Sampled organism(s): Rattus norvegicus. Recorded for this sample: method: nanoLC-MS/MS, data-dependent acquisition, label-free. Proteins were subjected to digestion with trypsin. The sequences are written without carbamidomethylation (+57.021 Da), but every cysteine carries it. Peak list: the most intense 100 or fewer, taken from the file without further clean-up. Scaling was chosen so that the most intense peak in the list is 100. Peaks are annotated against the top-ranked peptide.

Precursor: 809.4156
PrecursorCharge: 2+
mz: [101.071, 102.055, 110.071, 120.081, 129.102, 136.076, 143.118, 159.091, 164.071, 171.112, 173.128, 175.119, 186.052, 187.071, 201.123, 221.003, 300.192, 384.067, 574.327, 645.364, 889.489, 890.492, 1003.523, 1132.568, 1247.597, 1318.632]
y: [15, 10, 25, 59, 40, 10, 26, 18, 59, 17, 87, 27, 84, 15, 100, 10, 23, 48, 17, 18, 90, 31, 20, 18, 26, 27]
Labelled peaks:
- 101.07: Imm-Q
- 102.06: Imm-E
- 120.08: Imm-F
- 143.12: VA-CO internal
- 171.11: VA internal
- 173.13: a2
- 175.12: y1
- 187.07: AD internal
- 201.12: b2
- 300.19: b3
- 574.33: y5
- 645.36: y6
- 889.49: y8
- 890.49: y8 isotope
- 1003.52: y9
- 1132.57: y10
- 1247.60: y11
- 1318.63: y12
Peptide candidates:
1. SLVADENPFAQSALR, probability 99%
PTMs: none
Elemental formula: C70H112N20O24
Mass error: +0.5 ppm
Intensity explained: 68%
Bond coverage: 9 of 14
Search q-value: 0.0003
From protein: Gelsolin (Gsn, Q68FP1)
Position in protein: 311-325
Termini: one end was not made by the enzyme
Order not fixed by the main ion series: S1-L2, P8-F9, Q11-L14